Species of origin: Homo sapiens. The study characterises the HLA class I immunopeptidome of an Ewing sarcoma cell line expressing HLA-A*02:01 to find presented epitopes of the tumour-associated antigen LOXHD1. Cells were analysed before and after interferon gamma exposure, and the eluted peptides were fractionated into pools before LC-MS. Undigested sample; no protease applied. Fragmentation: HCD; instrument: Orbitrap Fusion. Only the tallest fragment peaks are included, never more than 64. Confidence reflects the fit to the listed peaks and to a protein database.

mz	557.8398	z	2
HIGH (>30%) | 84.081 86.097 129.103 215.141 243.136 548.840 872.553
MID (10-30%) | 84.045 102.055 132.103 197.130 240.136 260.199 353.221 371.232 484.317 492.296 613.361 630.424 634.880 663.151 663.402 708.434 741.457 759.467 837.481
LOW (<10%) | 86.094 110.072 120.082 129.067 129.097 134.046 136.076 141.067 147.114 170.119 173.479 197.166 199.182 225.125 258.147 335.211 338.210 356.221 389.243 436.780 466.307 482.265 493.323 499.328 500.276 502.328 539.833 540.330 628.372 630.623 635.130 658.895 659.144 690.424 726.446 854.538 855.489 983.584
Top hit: ELLEKLEKL (0.99)
Mods: none
Calculated mass: 1113.6645 Da
Precursor error: +0.5 ppm
Explained intensity: 70%
Bonds covered: 8 of 8
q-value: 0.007
Protein match: CDK5 regulatory subunit-associated protein 2 (CDK5RAP2, Q96SN8)
Location: 1307-1315
Protein's organism: Homo sapiens
Residues whose order the peaks leave open: none
Peak labels:
* 84.045 = E-H2O immonium
* 84.081 = K-NH3 immonium
* 86.097 = L/I immonium
* 102.055 = a1
* 132.103 = y1
* 215.141 = a2
* 225.125 = b2-H2O
* 240.136 = internal-EK-H2O
* 243.136 = b2
* 258.147 = internal-EK
* 260.199 = y2
* 338.210 = b3-H2O
* 356.221 = b3
* 371.232 = y3-H2O
* 389.243 = y3
* 436.780 = y7++
* 484.317 = y4-H2O
* 492.296 = b8++
* 493.323 = y8++
* 499.328 = internal-KLEK
* 500.276 = internal-EKLE
* 502.328 = y4
* 548.840 = prec-H2O++
* 613.361 = b5
* 630.424 = y5
* 708.434 = b6-H2O
* 726.446 = b6
* 741.457 = y6-H2O
* 759.467 = y6
* 837.481 = b7-H2O
* 854.538 = y7-H2O
* 855.489 = b7
* 872.553 = y7
* 983.584 = b8